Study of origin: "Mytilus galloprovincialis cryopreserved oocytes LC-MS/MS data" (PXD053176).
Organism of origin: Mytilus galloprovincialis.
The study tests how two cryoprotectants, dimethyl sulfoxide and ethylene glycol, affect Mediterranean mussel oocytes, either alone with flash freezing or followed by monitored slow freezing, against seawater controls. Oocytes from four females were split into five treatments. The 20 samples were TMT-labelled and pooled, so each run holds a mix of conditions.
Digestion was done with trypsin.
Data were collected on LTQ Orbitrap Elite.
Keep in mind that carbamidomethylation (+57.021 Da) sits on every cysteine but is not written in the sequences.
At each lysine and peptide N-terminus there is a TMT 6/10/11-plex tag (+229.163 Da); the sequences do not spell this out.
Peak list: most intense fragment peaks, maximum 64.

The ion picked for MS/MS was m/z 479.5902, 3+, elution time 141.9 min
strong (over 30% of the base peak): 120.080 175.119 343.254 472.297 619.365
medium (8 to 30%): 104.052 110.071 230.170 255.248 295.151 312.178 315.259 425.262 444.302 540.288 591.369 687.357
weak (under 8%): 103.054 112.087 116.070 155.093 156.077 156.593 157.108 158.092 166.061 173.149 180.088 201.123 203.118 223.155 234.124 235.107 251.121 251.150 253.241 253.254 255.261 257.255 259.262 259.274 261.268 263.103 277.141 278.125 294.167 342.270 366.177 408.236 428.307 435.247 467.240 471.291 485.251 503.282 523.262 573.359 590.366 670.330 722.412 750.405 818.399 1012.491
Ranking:
1) IEFMFDLHR (confidence 99%)
Calculated mass: 1435.7485 Da
Precursor error: +0.2 ppm
Share of listed intensity explained: 87%
Cleavages seen: 8 of 8
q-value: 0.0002
From protein: Vitellogenin (MGAL_10B083961, A0A8B6F3S5)
Protein positions: 2189-2197
Observed mass: 1435.749 Da
Residues the ladder does not order: none
Fragment annotation: 175.119 (y1) | 312.178 (y2) | 156.593 (y2(2+)) | 425.262 (y3) | 540.288 (y4) | 687.357 (y5) | 818.399 (y6) | 343.254 (b1) | 472.297 (b2) | 619.365 (b3) | 750.405 (b4) | 157.108 (y1-H2O) | 158.092 (y1-NH3) | 294.167 (y2-H2O) | 295.151 (y2-NH3) | 408.236 (y3-NH3) | 523.262 (y4-NH3) | 670.330 (y5-NH3) | 315.259 (a1) | 444.302 (a2) | 591.369 (a3) | 722.412 (a4) | 223.155 (int LH-CO) | 235.107 (int FD-CO) | 251.150 (int LH) | 263.103 (int FD) | 366.177 (int DLH) | 104.052 (Imm-M) | 110.071 (Imm-H) | 112.087 (Imm-R-NH3) | 120.080 (Imm-F) | 230.170 (tag ion)